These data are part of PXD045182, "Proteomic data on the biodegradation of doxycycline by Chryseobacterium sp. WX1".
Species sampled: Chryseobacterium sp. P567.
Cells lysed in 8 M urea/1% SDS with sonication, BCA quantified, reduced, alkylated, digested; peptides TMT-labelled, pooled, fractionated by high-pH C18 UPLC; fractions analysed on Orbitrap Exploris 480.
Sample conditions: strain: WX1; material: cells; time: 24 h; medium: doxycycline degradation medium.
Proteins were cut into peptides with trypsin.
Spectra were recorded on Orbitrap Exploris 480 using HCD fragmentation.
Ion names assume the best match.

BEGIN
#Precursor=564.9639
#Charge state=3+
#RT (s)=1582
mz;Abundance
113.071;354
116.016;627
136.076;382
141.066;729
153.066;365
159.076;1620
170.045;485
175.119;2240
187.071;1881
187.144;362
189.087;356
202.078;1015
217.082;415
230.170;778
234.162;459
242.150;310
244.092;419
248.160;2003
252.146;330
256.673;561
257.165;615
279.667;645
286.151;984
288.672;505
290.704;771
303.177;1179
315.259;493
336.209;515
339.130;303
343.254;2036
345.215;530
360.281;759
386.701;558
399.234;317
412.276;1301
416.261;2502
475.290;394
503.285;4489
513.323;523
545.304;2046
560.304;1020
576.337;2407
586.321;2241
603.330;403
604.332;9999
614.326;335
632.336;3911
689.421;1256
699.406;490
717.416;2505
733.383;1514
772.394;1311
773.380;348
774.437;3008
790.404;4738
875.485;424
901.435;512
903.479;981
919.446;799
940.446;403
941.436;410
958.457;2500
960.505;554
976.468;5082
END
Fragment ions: y1+ 175.119, y2+ 303.177, y3+ 416.261, y4+ 545.304, y5+ 632.336, y6+ 733.383, y7+ 790.404, y8+ 919.446, y9+ 976.468, b1+ 343.254, b2+ 503.285, b3+ 604.332, b4+ 717.416, b5+ 774.437, b6+ 903.479, b7+ 960.505, y2-NH3+ 286.151, y3-NH3+ 399.234, y5-H2O+ 614.326, y7-H2O+ 772.394, y7-NH3+ 773.380, y7-H2O++ 386.701, y8-H2O+ 901.435, y9-H2O+ 958.457, b3-H2O+ 586.321, b4-H2O+ 699.406, a1+ 315.259, a2+ 475.290, a3+ 576.337, a4+ 689.421, a6+ 875.485, int GT-H2O 141.066, int GT 159.076, int GE 187.071, int TS 189.087, int SE 217.082, int IQ 242.150, int GEG 244.092, cleaved tag 230.170
Proposed peptide: (+229.16)-LC(+57.02)TIGEGTSEIQR - very high, 99%
Modifications: a TMT 6/10/11-plex tag on the N-terminus and carbamidomethylation on C2; Calculated mass: 1691.8715 Da; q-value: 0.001; Neutral mass: 1691.870 Da; Order not fixed by the main ion series: none